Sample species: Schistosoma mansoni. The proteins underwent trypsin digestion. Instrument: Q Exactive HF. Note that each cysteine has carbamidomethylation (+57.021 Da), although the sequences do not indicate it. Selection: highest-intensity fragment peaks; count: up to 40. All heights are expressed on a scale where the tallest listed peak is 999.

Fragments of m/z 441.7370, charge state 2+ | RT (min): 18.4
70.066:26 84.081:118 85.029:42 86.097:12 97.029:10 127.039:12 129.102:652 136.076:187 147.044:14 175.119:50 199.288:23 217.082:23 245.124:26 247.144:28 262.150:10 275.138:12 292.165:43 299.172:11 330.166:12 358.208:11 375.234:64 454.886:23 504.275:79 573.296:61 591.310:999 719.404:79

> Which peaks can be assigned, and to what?
- 591.310: y_5
- 136.076: imm. Y
- 84.081: imm. K-NH3
- 504.275: y_4
- 719.404: y_6
- 375.234: y_3
- 573.296: y_5-H2O
- 175.119: y_1
- 292.165: b_2
- 245.124: y_2-NH3
- 217.082: internal SE
- 275.138: b_2-NH3
- 330.166: internal SEL
- 86.097: imm. L/I
- 358.208: y_3-NH3
- 262.150: y_2

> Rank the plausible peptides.
1. YKSELSR (prob. 99%)